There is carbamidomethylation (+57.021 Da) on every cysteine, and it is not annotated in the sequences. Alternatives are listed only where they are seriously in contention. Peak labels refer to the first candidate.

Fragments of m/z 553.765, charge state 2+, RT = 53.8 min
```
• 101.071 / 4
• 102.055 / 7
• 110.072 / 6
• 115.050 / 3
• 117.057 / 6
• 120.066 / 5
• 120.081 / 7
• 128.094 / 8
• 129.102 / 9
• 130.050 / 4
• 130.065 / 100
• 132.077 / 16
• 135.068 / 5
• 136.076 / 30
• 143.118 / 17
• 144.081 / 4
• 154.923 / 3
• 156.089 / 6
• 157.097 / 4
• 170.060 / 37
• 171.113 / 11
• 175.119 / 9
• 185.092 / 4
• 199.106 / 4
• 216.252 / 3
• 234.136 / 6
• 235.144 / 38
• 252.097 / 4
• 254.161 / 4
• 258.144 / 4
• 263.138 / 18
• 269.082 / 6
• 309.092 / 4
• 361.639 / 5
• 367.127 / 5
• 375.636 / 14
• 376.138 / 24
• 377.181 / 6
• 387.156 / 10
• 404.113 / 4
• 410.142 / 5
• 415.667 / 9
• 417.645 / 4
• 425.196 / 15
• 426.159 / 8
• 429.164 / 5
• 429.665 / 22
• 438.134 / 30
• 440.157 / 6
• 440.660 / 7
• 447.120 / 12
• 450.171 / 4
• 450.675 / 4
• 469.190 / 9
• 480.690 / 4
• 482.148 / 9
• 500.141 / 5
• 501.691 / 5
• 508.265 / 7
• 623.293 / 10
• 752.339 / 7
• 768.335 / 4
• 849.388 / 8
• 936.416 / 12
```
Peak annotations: 102.055 [Imm-E], 120.081 [Imm-F], 143.118 [a2], 171.113 [b2], 175.119 [y1], 258.144 [b3], 425.196 [y6 2+], 508.265 [y3], 623.293 [y4], 752.339 [y5], 849.388 [y6], 936.416 [y7]
Proposed sequence: GISPEDFWR
How sure: very high
Lower-ranked matches: none found
PTMs: none | Elemental formula: C51H71N13O15 | Calculated mass: 1105.5193 Da | Explained intensity: 17% | Protein match: Mce-family protein Mce1C (mce1C, O07415) | Location: 329-337 | Taxon: Mycobacterium tuberculosis | Observed mass: 1105.515 Da

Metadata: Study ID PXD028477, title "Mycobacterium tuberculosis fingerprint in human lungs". Organisms in this study: Homo sapiens and Mycobacterium tuberculosis H37Rv. Experimental condition: material: exhaled breath condensate; extract: total protein, trypsin digest. The protease here was trypsin. Measured on Q Exactive HF-X.